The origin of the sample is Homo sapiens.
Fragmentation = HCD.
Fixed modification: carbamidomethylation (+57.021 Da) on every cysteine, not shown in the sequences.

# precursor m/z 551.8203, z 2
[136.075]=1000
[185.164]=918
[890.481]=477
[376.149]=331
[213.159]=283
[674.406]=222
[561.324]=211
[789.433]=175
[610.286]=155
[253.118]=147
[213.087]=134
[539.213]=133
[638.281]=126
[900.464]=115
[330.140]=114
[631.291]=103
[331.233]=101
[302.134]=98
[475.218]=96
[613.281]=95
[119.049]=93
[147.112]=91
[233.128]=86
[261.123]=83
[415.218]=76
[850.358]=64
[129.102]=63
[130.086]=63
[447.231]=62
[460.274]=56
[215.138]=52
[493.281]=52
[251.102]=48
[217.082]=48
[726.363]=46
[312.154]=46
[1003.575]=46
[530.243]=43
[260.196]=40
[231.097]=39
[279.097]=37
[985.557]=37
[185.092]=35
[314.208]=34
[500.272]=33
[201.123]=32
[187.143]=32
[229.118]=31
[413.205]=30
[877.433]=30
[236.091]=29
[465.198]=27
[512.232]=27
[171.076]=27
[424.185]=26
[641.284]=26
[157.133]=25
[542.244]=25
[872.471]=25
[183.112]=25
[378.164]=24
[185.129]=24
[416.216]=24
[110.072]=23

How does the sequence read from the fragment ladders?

Neutral mass 1101.626 Da (precursor m/z 551.8203, 2+).

The y series is read from the C-terminus and starts from water plus a proton (19.018):
y1 147.112: +128.094 = K
y2 260.196: +113.084 = L/I
y3 331.233: +71.037 = A
y4 460.274: +129.041 = E
y5 561.324: +101.050 = T
y6 674.406: +113.082 = L/I
y7 789.433: +115.027 = D
y8 890.481: +101.048 = T
Spacing between the final y ion and MH+: 212.15 = maybe L/I + V; order not shown

b series, read from the N-terminus, starting from a proton (1.007):
b2 213.159: +212.152 = maybe L/I + V; order not shown
b3 314.208: +101.049 = T

Sequence with mass gaps: [212.152 Da]TDLTEALK. L = Leu or Ile.

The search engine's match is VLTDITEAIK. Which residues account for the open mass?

Gap 212.152 -> VL (212.152)
The whole peptide comes to 1101.628 Da, against 1101.626 measured.

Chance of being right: 0.99
Identified fragments: 185.164 a2, 890.481 y8, 213.159 b2, 674.406 y6, 561.324 y5, 789.433 y7, 213.087 internal-TE-H2O, 331.233 y3, 302.134 internal-TEA, 147.112 y1, 415.218 internal-ITEA, 129.102 y1-H2O, 130.086 y1-NH3, 460.274 y4, 215.138 internal-LT, 493.281 y9-H2O²⁺, 217.082 internal-TD, 260.196 y2, 231.097 internal-TE, 985.557 y9-H2O, 314.208 b3, 201.123 internal-DI-CO, 187.143 internal-LT-CO, 229.118 internal-DI, 157.133 internal-AI-CO, 872.471 y8-H2O, 185.129 internal-AI